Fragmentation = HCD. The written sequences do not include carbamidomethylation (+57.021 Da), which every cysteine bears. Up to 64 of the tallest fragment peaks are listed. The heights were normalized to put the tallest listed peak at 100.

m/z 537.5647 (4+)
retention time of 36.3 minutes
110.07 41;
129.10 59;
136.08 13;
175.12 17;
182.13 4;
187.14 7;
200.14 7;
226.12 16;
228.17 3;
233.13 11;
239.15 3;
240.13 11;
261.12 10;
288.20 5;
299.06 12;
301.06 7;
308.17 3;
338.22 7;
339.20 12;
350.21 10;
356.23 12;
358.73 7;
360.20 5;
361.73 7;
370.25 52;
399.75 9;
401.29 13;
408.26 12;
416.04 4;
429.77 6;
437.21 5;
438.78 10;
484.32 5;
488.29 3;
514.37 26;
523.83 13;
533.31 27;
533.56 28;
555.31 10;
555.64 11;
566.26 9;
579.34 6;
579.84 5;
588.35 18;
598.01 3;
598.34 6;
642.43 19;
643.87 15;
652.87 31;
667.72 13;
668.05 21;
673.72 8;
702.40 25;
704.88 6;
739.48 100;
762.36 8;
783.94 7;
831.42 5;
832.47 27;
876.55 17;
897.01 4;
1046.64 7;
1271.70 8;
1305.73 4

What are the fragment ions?
175.12 is y1 | 288.20 is y2 | 401.29 is y3 | 514.37 is y4 | 642.43 is y5 | 739.48 is y6 | 370.25 is y6^2+ | 876.55 is y7 | 438.78 is y7^2+ | 1046.64 is y9 | 523.83 is y9^2+ | 588.35 is y10^2+ | 652.87 is y11^2+ | 702.40 is y12^2+ | 783.94 is y13^2+ | 832.47 is y14^2+ | 555.31 is y14^3+ | 598.01 is y15^3+ | 673.72 is y17^3+ | 356.23 is b3 | 484.32 is b4 | 1271.70 is b11 | 704.88 is b12^2+ | 361.73 is y6-NH3^2+ | 579.34 is y10-H2O^2+ | 579.84 is y10-NH3^2+ | 643.87 is y11-H2O^2+ | 239.15 is b2-H2O | 240.13 is b2-NH3 | 338.22 is b3-H2O | 339.20 is b3-NH3 | 533.31 is prec-NH3^4+ | 226.12 is PQ internal | 228.17 is VK internal | 233.13 is PY-CO internal | 261.12 is PY internal | 308.17 is GLH internal | 437.21 is EGLH internal | 488.29 is VKPY internal | 110.07 is Imm-H | 136.08 is Imm-Y | 533.56 is prec-NH3^4+ isotope | 555.64 is y14^3+ isotope | 598.34 is y15^3+ isotope

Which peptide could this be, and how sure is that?
- KQVKPYVEEGLHPQIIIR	99%

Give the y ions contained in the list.
y1, y2, y3, y4, y5, y6, y7, y9, y10, y11, y12, y13, y14, y15 and y17.

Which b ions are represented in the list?
b3, b4, b11 and b12.

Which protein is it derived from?
T-complex protein 1 subunit eta (CCT7, Q99832), residues 106 to 123.

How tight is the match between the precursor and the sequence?
A theoretical m/z of 537.5638 puts the error at +1.6 ppm.